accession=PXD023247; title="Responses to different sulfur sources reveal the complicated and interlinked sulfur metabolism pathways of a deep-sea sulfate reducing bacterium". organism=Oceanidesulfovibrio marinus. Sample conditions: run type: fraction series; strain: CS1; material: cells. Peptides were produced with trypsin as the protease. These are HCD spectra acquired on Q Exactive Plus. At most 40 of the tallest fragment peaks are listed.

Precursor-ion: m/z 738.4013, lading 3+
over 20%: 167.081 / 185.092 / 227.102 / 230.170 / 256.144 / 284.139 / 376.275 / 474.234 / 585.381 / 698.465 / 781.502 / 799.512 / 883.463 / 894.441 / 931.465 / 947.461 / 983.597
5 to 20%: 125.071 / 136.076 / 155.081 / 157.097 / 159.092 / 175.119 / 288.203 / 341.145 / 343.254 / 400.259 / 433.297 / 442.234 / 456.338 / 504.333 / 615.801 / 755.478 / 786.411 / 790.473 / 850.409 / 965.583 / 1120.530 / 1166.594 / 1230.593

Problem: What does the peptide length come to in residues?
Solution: Number of residues: 17.

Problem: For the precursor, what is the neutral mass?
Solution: 2212.182 Da, from (m/z − 1.00728) × 3.

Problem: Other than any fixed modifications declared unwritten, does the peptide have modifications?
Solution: Yes, this peptide has a TMT 6/10/11-plex tag on the N-terminus and oxidation on M12.

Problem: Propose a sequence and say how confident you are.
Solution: [TMT6plex]-LIEITPSPWPGM[Oxidation]TQELR
Confidence: almost certain, 99%

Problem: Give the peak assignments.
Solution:
- y1, 175.119
- y2, 288.203
- y7, 850.409
- y8, 947.461
- y8^2+, 474.234
- y10, 1230.593
- y10^2+, 615.801
- b1, 343.254
- b2, 456.338
- b3, 585.381
- b4, 698.465
- b5, 799.512
- b7, 983.597
- y7-CH4SO, 786.411
- y8-CH4SO, 883.463
- y8-CH4SO^2+, 442.234
- y10-CH4SO, 1166.594
- b5-H2O, 781.502
- b7-H2O, 965.583
- PG internal, 155.081
- PS-CO internal, 157.097
- PS-H2O internal, 167.081
- PS internal, 185.092
- PW-CO internal, 256.144
- PW internal, 284.139
- immonium W, 159.092
- cleaved tag, 230.170

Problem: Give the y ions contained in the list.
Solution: y1, y2, y7, y8 and y10.